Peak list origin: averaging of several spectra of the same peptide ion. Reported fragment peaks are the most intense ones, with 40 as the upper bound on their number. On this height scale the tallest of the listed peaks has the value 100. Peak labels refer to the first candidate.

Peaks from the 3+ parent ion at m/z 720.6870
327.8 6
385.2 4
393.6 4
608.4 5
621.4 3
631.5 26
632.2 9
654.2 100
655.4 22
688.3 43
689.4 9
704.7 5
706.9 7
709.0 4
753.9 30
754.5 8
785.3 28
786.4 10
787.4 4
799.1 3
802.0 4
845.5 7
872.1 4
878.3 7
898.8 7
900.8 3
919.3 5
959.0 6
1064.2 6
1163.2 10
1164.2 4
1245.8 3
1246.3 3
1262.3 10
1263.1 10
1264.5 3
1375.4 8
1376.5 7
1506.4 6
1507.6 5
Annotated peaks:
y3 385.2
b12^2 631.5
y6 654.2
b13^2 688.3
b14^2 753.9
y7 785.3
y7 isotope 786.4
b8 878.3
b10 1064.2
b11 1163.2
b11 isotope 1164.2
b12 1262.3
y12-H2O 1264.5
b13 1375.4
b13 isotope 1376.5
b14 1506.4
b14 isotope 1507.6
Candidate: INAEMGDFADVVLMPGDPLR
Probability: 0.90

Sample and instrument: Source organism: Escherichia coli. Frag. method: CID. Expect fragment mass errors of up to 0.5 m/z.